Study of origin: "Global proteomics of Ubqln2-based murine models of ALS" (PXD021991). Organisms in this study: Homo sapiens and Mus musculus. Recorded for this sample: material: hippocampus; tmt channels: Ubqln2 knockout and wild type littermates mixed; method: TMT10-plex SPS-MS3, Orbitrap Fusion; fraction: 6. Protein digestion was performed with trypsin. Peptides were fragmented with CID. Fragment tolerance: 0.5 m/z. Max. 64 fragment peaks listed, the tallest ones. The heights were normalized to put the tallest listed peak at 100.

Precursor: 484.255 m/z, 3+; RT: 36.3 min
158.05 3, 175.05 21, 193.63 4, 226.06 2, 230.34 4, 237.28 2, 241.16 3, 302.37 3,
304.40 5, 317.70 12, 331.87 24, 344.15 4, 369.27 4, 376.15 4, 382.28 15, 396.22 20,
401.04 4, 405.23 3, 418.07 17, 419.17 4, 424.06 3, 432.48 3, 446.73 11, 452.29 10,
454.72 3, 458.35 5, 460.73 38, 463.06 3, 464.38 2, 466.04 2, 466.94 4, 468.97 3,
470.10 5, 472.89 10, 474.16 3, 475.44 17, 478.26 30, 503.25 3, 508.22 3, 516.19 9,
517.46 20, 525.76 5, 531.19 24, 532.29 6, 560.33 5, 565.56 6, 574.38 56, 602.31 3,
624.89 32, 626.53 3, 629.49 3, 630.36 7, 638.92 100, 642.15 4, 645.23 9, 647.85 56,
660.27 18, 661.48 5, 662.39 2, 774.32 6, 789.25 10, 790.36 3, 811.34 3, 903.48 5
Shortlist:
#1 (+229.16)-RFEEELNER, 99%
Elemental formula: C59[13C]4H100N17[15N]O21 | Bonds covered: 6 of 8 | Precursor neutral mass: 1449.743 Da | Residues whose order the peaks leave open: R1-E3
Fragment ions:
175.05  y1
418.07  y3
531.19  y4
660.27  y5
789.25  y6
331.87  b3++
396.22  b4++
460.73  b5++
517.46  b6++
574.38  b7++
638.92  b8++
158.05  y1-NH3
516.19  b2-NH3
645.23  b3-NH3
478.26  parent-H2O+++
419.17  y3 isotope
532.29  y4 isotope
790.36  y6 isotope